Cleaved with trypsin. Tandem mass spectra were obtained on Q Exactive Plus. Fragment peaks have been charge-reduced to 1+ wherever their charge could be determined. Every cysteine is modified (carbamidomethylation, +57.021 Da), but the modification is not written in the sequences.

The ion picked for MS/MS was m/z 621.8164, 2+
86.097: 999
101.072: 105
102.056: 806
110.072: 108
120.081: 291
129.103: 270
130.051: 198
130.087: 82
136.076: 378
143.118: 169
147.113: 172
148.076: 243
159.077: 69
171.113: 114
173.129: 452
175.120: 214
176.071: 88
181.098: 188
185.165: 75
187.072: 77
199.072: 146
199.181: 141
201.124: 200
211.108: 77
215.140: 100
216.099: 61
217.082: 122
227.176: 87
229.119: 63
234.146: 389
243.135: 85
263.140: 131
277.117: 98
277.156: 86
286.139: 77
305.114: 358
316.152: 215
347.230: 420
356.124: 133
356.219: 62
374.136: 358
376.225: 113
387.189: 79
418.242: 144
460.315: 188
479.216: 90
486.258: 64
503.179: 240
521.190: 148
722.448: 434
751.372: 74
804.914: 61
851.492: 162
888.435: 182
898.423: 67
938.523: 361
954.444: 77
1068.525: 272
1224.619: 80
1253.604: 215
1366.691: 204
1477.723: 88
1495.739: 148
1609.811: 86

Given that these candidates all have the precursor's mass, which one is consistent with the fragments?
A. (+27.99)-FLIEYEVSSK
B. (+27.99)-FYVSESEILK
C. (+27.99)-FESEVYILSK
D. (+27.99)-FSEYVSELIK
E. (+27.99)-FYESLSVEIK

C, (+27.99)-FESEVYILSK. Matched b and y fragment ions: 3 for A, 2 for B, 10 for C, 3 for D and 2 for E.

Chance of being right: 90%
What each peak is: immonium L/I 86.097, immonium E 102.056, int(LS-CO) 173.129, y6 722.448, y3 347.230, y2 234.146, immonium Y 136.076, y8 938.523, b2 305.114, b3-H2O 374.136, immonium F 120.081, y1-H2O 129.103, a1 148.076, b4-H2O 503.179, int(SEV) 316.152, int(LS) 201.124, y4 460.315, y1 147.113, y7 851.492, b4 521.190, int(ES-H2O) 199.072, int(IL-CO) 199.181, int(VY) 263.140, int(ES) 217.082, int(VYI) 376.225, a2 277.117, int(SEVY) 479.216, b1 176.071, int(IL) 227.176, int(YI) 277.156, y1-NH3 130.087, int(EV-H2O) 211.108, int(EV) 229.119